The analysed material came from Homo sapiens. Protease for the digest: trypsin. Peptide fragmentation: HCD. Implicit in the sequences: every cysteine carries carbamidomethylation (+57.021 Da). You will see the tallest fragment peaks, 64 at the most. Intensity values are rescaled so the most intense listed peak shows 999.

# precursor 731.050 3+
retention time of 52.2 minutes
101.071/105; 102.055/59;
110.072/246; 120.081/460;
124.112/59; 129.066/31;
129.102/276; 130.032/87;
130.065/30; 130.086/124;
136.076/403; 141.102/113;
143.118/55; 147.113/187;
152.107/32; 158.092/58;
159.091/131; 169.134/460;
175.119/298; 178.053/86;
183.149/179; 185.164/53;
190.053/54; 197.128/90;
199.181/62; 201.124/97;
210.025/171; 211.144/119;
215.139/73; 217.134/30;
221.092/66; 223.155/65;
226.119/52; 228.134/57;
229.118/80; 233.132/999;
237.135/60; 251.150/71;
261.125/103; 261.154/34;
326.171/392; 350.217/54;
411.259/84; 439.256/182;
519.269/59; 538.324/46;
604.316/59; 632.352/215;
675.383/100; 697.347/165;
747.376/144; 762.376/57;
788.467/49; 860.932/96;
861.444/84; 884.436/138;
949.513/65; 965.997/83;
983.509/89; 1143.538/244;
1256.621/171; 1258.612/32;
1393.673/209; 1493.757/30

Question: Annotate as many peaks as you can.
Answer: 233.132 -> a2, 326.171 -> int PLD, 175.119 -> y1, 110.072 -> imm(H), 1143.538 -> y9, 632.352 -> y5, 1393.673 -> y11, 439.256 -> int IPLD, 1256.621 -> y10, 697.347 -> y11++, 747.376 -> y6, 884.436 -> y7, 159.091 -> imm(W), 261.125 -> b2, 675.383 -> int PLDLVH, 860.932 -> y14++, 197.128 -> b2-CH4SO, 983.509 -> y8, 965.997 -> y16++, 519.269 -> y4, 158.092 -> y1-NH3, 350.217 -> int LVH, 538.324 -> int PLDLV

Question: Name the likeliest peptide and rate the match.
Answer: M(ox)IPLDLVHLCVHDLSAWR 0.90

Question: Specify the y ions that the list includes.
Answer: y1, y4, y5, y6, y7, y8, y9, y10, y11, y14 and y16.

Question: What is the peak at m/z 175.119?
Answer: Peak m/z 175.119 -> y1: the last residue (R), charge 1+.

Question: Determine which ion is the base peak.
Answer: Identity of m/z 233.132: a2 - the first 2 residues (MI), charge 1+, minus CO.